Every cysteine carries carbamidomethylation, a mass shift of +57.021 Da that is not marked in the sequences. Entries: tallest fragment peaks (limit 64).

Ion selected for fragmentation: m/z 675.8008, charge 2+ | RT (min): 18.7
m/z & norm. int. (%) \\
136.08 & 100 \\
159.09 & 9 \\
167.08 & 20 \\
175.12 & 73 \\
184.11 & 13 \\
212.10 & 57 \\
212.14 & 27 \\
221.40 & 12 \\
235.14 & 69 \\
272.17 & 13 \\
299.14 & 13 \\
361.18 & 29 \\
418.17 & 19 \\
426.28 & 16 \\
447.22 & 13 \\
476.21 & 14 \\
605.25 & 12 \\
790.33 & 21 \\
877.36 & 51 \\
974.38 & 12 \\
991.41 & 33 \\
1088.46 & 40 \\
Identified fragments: 175.12 y1 +R; 361.18 y3 +AD; 476.21 y4 +D; 605.25 y5 +E; 790.33 y7 +GQ; 877.36 y8 +S; 991.41 y9 +N; 1088.46 y10 +P; 974.38 y9-NH3; 235.14 a2; 184.11 int PN-CO; 212.10 int PN; 299.14 int PNS; 136.08 immonium Y
Proposed peptide: YVPNSGQEDADR
Chance of being right: 99%
Alternative assignments: none found
PTMs: none
Formula: C55H83N17O23
Calculated mass: 1349.5848 Da
Cleavages seen: 8 of 11
From protein: Thrombospondin-4 (THBS4, F7E0P3)
Location: 489-500
Protein's organism: Equus caballus

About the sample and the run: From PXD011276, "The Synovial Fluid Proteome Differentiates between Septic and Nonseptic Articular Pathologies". Sample species: Equus caballus. Conditions of this sample: material: synovial fluid; health: healthy; collection: post mortem, abattoir; extract: ProteoMiner low-abundance protein enrichment, on-bead tryptic digest. Proteins were digested with trypsin. Spectrometer: Q Exactive.